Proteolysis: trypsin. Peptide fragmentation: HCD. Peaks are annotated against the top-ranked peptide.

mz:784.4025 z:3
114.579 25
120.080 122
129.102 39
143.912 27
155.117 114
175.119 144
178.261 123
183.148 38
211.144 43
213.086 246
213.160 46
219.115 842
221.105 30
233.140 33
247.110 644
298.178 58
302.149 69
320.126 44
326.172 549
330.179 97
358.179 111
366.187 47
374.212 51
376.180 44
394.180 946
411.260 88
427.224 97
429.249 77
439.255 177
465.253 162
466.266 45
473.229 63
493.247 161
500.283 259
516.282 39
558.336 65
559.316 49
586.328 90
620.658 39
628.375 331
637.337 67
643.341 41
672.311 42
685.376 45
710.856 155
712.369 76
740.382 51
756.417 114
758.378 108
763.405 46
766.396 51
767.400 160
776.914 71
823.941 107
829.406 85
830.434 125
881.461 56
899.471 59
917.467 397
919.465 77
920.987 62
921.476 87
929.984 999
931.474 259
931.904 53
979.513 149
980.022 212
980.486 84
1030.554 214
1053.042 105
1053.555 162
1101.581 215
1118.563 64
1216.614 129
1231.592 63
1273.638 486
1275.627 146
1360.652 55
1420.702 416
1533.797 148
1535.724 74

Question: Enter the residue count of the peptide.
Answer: The peptide has 21 residues.

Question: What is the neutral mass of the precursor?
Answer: The expression (m/z − 1.00728) × 3 evaluates to 2350.186 Da.

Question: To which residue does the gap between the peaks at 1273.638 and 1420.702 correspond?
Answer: Observed 147.064, residue mass 147.068, matched to phenylalanine (F).

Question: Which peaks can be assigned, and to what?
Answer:
y1 +R: 175.119
y4 +PID: 500.283
y5 +K: 628.375
y7 +SD: 830.434
y8 +S: 917.467
y9 +I: 1030.554
y10 +A: 1101.581
y11 +D: 1216.614
y12 +G: 1273.638
y13 +F: 1420.702
y13^2: 710.856
y14 +L: 1533.797
y14^2: 767.400
y15^2 +I: 823.941
y16^2 +D: 881.461
y17^2 +P: 929.984
y18^2 +V: 979.513
y19^2 +F: 1053.042
b2 +M[Oxidation]V: 247.110
b3 +F: 394.180
b4 +V: 493.247
b3-CH4SO: 330.179
b4-CH4SO: 429.249
a2: 219.115
a3: 366.187
a4: 465.253
PI-CO internal: 183.148
PI internal: 211.144
PD internal: 213.086
FGD internal: 320.126
PDI internal: 326.172
PDIL internal: 439.255
PDILFG internal: 643.341
imm. F: 120.080
y18^2 13C: 980.022

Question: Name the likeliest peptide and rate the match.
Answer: M[Oxidation]VFVPDILFGDAISSDKPIDR (confidence 0.99)

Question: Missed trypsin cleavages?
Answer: No site was missed.

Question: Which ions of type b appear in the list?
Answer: b2, b3 and b4.